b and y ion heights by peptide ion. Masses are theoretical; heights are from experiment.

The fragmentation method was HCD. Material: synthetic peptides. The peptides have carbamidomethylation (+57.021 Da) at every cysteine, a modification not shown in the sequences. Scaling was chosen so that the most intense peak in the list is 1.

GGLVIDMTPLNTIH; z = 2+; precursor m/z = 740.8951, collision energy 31
m/z 156.077: 0.150 (y1) | m/z 228.134: 1.000 (b3) | m/z 269.161: 0.060 (y2) | m/z 327.203: 0.720 (b4) |
m/z 370.208: 0.080 (y3) | m/z 440.287: 0.090 (b5) | m/z 484.251: 0.100 (y4) | m/z 555.314: 0.030 (b6) |
m/z 597.336: 0.020 (y5) | m/z 686.354: 0.020 (b7) | m/z 694.388: 0.540 (y6) | m/z 787.402: 0.020 (b8) |
m/z 795.436: 0.220 (y7) | m/z 926.476: 0.140 (y8) | m/z 1041.503: 0.400 (y9) | m/z 1154.587: 0.320 (y10) |
m/z 1253.656: 0.030 (y11)

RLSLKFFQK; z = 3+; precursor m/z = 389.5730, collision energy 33
m/z 147.113: 0.290 (y1) | m/z 270.192: 0.230 (b2) | m/z 275.171: 0.270 (y2) | m/z 285.158: 0.050 (y4^2+) |
m/z 299.705: 0.020 (b5^2+) | m/z 349.205: 0.030 (y5^2+) | m/z 357.224: 1.000 (b3) | m/z 373.240: 0.370 (b6^2+) |
m/z 422.240: 0.500 (y3) | m/z 446.774: 0.130 (b7^2+) | m/z 470.309: 0.930 (b4) | m/z 569.308: 0.560 (y4) |
m/z 598.404: 0.780 (b5) | m/z 697.403: 0.110 (y5) | m/z 745.472: 0.190 (b6) | m/z 892.540: 0.030 (b7)

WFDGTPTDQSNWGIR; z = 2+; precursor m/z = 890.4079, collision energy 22
m/z 175.119: 0.060 (y1) | m/z 334.155: 0.100 (b2) | m/z 345.224: 0.100 (y3) | m/z 449.182: 0.090 (b3) |
m/z 506.203: 0.040 (b4) | m/z 531.304: 0.040 (y4) | m/z 587.286: 0.120 (y10^2+) | m/z 607.251: 0.330 (b5) |
m/z 637.810: 0.020 (y11^2+) | m/z 645.347: 0.020 (y5) | m/z 666.321: 0.010 (y12^2+) | m/z 723.834: 0.080 (y13^2+) |
m/z 732.379: 0.050 (y6) | m/z 797.368: 0.030 (y14^2+) | m/z 805.352: 0.010 (b7) | m/z 860.437: 0.090 (y7) |
m/z 920.378: 0.060 (b8) | m/z 975.464: 0.050 (y8) | m/z 1048.437: 0.020 (b9) | m/z 1076.512: 0.020 (y9) |
m/z 1173.565: 1.000 (y10) | m/z 1274.612: 0.040 (y11) | m/z 1331.634: 0.080 (y12) | m/z 1446.661: 0.080 (y13)